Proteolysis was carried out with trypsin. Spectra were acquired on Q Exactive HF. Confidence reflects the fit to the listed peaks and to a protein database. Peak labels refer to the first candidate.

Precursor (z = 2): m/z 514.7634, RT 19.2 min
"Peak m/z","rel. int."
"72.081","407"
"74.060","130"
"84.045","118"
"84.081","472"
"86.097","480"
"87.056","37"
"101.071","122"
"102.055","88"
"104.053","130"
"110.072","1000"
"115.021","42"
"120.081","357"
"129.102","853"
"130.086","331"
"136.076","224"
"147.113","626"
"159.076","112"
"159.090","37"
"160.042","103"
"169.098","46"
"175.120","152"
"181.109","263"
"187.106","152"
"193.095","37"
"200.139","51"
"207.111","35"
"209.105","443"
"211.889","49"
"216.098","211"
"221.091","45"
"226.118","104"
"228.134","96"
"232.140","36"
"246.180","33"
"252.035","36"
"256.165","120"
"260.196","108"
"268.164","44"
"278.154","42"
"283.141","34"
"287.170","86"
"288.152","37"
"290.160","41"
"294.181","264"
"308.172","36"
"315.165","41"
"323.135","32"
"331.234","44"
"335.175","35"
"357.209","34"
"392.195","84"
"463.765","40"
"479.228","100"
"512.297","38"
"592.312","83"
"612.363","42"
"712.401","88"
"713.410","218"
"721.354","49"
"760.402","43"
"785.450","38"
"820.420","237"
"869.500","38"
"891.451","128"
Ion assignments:
147.113,y1 +K
278.154,y2 +M
335.175,y3 +G
392.195,y4 +G
479.228,y5 +S
592.312,y6 +L
721.354,y7 +E
820.420,y8 +V
209.105,b2 +HA
308.172,b3 +V
129.102,y1-H2O
130.086,y1-NH3
290.160,b3-H2O
181.109,a2
315.165,int(LSGG)
72.081,V immonium
84.045,E-H2O immonium
84.081,K-NH3 immonium
86.097,L/I immonium
102.055,E immonium
104.053,M immonium
110.072,H immonium
Match: HAVELSGGMK
Certainty: high, 99%
Other possibilities: none
Modified residues: none
Elemental formula: C43H73N13O14S
Monoisotopic mass: 1027.5121 Da
Share of listed intensity explained: 62%
Cleavages seen: 8 of 9
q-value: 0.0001
Order taken from the database: H1-A2